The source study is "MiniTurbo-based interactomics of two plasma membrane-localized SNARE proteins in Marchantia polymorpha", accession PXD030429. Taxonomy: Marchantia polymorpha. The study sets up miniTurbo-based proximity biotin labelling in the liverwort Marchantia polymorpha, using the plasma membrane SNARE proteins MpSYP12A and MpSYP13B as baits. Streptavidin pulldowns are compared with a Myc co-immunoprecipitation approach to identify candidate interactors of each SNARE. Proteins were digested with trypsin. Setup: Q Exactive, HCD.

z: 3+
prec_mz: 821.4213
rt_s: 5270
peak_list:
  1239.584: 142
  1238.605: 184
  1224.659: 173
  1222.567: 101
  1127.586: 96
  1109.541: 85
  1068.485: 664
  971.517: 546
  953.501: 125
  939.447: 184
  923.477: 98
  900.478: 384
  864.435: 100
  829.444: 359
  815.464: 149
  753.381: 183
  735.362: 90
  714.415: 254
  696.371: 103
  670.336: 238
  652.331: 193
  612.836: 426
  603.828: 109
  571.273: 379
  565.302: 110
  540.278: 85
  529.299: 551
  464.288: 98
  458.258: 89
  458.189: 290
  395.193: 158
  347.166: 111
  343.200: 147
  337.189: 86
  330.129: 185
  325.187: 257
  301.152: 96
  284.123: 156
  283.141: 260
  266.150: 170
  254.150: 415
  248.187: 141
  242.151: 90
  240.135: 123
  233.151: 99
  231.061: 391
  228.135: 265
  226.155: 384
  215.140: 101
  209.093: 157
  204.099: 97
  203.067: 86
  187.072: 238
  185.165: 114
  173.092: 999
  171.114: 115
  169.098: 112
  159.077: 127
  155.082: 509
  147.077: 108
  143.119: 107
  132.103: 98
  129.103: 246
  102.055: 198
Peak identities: 132.103 [y1+]; 233.151 [y2+]; 529.299 [y6+]; 714.415 [y8+]; 829.444 [y9+]; 900.478 [y10+]; 971.517 [y11+]; 1224.659 [y14+]; 612.836 [y14++]; 171.114 [b2+]; 565.302 [b6+]; 923.477 [b10+]; 1109.541 [b12+]; 1238.605 [b13+]; 215.140 [y2-H2O+]; 343.200 [y4-H2O+]; 953.501 [y11-H2O+]; 603.828 [y14-H2O++]; 143.119 [a2+]; 228.135 [int. GVA]; 240.135 [int. PAA]; 242.151 [int. VAA]; 254.150 [int. PGV]; 266.150 [int. APP]; 284.123 [int. EPG]; 301.152 [int. DGK]; 325.187 [int. PGVA]; 337.189 [int. APPA]; 395.193 [int. PPAE]; 102.055 [immonium E]
Matches:
1. VAPPAEGSITGEEPGVAADGKPAAGTL: 0.99
PTMs: none; Elemental formula: C106H172N28O39; Calculated mass: 2461.2336 Da; Explained intensity: 45%; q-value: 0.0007; Neutral mass: 2461.242 Da